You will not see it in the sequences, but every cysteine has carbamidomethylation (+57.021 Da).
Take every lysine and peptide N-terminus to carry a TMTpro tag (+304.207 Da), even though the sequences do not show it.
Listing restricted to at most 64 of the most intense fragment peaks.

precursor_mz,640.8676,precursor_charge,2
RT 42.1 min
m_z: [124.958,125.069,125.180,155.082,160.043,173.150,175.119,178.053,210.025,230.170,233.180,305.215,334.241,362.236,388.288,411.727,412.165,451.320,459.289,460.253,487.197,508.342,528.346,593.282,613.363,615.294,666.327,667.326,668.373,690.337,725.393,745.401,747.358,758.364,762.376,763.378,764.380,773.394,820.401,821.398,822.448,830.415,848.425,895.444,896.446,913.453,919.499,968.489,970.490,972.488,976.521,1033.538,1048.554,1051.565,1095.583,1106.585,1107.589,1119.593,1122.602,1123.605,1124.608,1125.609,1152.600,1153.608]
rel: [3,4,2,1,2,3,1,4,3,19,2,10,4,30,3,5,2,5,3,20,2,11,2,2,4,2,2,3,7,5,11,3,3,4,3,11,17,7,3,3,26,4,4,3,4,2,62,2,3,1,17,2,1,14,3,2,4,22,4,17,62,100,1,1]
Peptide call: GPPGCGK [secure]
Formula: C43[13C]14H95N11[15N]4O15S
Share of listed intensity explained: 36%
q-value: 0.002
Termini: one end was not made by the enzyme
Peak annotations: 451.320 -> y1, 508.342 -> y2, 668.373 -> y3, 725.393 -> y4, 822.448 -> y5, 411.727 -> y5²⁺, 919.499 -> y6, 460.253 -> y6²⁺, 362.236 -> b1, 459.289 -> b2, 613.363 -> b4, 773.394 -> b5, 830.415 -> b6, 334.241 -> a1, 528.346 -> a3, 745.401 -> a5, 412.165 -> int(PPGC), 305.215 -> tag ion

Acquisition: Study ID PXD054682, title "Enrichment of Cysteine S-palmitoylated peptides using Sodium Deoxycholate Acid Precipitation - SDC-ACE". The study's record names Acyrthosiphon pisum and Mus musculus. Conditions of this sample: material: tissue membrane protein fraction (pooled TMT mix of six tissues); tmt channels: kidney, heart, brain, liver, brown adipose tissue, white adipose tissue (2 replicates each), tissue mixture; extract: SDC-ACE enriched de-palmitoylated peptides; method: TMTpro labelling, high pH RP fractionation, Orbitrap Exploris 480, HCD; fraction: high pH fraction 05. Digestion protease: trypsin. Fragmentation technique: HCD.